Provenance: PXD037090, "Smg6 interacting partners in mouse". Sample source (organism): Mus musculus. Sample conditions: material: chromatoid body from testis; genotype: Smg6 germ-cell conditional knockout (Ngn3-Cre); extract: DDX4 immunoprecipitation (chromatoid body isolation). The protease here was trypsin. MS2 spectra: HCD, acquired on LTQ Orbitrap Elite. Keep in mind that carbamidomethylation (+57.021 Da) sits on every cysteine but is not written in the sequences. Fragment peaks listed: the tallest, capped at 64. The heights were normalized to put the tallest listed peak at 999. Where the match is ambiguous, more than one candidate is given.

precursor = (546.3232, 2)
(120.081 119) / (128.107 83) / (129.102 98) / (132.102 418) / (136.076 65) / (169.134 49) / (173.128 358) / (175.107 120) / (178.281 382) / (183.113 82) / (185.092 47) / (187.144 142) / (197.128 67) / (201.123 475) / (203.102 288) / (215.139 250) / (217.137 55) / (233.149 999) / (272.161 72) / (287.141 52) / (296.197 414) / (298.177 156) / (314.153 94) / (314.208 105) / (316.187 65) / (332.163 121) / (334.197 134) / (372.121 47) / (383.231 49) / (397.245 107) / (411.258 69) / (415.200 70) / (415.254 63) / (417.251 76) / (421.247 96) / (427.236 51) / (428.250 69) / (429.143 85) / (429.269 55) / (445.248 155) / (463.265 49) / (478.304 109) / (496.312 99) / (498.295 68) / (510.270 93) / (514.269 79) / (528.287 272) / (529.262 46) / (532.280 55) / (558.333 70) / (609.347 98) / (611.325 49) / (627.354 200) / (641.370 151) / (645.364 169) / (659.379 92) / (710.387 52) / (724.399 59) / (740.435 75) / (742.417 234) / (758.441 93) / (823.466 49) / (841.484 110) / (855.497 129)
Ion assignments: 132.102 y1; 173.128 a2; 175.107 internal TT-CO; 183.113 b2-H2O; 185.092 internal TT-H2O; 201.123 b2; 203.102 internal TT; 215.139 y2-H2O; 233.149 y2; 296.197 b3-H2O; 314.153 internal IMS-H2O; 314.208 b3; 316.187 y3-H2O; 332.163 internal IMS; 334.197 y3; 415.254 internal SLLT; 417.251 a4; 427.236 b4-H2O; 429.269 y4-H2O; 445.248 b4; 514.269 b5-H2O; 532.280 b5; 627.354 b6-H2O; 645.364 b6; 740.435 b7-H2O; 758.441 b7; 841.484 b8-H2O
What it could be: {"VTIMSLLTTL": "very high, 99%"}
PTMs: none; Molecular formula: C49H90N10O15S; Calculated monoisotopic mass: 1090.6308 Da; Precursor error: +1.0 ppm; Backbone bonds with an ion: 8 of 9; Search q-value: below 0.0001; Measured neutral mass: 1090.632 Da; Order taken from the database: V1-T2